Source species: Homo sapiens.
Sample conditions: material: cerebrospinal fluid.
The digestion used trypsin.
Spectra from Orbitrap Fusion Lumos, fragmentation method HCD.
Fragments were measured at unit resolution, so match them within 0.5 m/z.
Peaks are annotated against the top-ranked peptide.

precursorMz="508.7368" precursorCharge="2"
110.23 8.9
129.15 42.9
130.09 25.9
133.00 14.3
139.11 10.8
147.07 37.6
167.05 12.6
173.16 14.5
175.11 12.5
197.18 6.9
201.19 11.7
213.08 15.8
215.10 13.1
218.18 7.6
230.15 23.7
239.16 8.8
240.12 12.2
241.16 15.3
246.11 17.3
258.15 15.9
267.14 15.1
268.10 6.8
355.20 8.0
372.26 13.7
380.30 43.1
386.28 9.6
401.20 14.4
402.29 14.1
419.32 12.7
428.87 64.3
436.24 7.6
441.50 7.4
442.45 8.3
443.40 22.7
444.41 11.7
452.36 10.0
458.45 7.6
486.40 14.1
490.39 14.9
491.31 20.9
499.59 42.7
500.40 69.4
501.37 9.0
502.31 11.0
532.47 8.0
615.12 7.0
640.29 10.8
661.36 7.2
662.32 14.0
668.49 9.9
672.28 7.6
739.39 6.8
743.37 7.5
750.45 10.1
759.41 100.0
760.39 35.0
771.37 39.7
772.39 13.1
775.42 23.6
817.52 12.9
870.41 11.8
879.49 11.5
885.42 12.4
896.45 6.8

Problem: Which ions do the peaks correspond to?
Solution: 147.07 y(1) +K; 668.49 y(6); 771.37 y(7) +C; 885.42 y(8) +N; 443.40 y(8)++; 615.12 b(5); 672.28 b(6) +G; 870.41 b(8) +VV; 129.15 y(1)-H2O; 218.18 a(2); 743.37 a(7); 246.11 b(2) or y(2); 386.28 y(7)++ or b(7)++; 499.59 precursor-H2O++; 110.23 Imm-H; 772.39 y(7) isotope

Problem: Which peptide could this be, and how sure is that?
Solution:
#1 MNCHEGVVK (confidence 0.99)

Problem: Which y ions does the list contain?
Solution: y1, y6, y7 and y8.